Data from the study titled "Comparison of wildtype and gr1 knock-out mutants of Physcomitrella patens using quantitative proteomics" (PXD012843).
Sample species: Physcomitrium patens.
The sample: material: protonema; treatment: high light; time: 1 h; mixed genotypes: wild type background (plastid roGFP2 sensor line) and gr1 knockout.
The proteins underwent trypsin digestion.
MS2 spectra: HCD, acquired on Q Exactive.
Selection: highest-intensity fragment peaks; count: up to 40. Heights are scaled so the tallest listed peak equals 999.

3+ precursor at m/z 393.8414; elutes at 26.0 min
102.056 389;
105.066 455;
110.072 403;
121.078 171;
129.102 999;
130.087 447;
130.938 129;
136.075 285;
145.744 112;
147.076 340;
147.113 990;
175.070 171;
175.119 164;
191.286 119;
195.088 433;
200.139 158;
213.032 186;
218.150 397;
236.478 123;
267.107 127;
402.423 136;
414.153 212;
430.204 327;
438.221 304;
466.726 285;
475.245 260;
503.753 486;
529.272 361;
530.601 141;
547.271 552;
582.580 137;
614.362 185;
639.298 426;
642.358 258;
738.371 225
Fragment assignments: 102.056 = immonium E, 110.072 = immonium H, 129.102 = y1-H2O, 130.087 = y1-NH3, 136.075 = immonium Y, 147.113 = y1, 200.139 = y2-H2O, 218.150 = y2, 438.221 = y7^2, 466.726 = y8^2, 639.298 = y5, 738.371 = y6
Rank 1: SC(cam)GHVYEEAK
Estimated probability: 99%
Molecular formula: C49H74N14O18S
Theoretical neutral mass: 1178.5026 Da
Mass error: -0.2 ppm
Backbone bonds with an ion: 6 of 9
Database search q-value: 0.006
Measured neutral mass: 1178.502 Da